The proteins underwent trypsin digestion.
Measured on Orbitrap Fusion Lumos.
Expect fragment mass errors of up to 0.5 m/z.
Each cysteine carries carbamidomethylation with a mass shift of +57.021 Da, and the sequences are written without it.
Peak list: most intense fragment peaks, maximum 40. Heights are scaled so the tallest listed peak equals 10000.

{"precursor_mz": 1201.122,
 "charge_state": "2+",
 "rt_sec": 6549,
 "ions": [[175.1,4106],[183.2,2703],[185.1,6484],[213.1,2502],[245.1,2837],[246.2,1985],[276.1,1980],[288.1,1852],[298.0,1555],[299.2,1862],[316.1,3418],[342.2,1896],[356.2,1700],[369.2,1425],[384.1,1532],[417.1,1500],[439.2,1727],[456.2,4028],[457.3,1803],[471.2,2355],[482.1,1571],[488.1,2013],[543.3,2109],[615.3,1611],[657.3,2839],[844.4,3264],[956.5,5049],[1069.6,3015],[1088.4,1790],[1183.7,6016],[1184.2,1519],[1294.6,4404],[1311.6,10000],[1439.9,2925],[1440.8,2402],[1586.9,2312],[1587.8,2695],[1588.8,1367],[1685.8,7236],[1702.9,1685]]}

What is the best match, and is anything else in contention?
- IVGDDEADFKQNLISVNSPIAR (prob. 0.99)

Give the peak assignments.
y1 175.1
a2 185.1
b2 213.1
y2 246.2
y3-NH3 342.2
y4-NH3 439.2
y4 456.2
b5-H2O 482.1
y5 543.3
y6 657.3
y9 956.5
y10 1069.6
y11 1183.7
y12 1311.6
y13 1439.9
y13+i 1440.8
y14 1586.9
y14+i 1587.8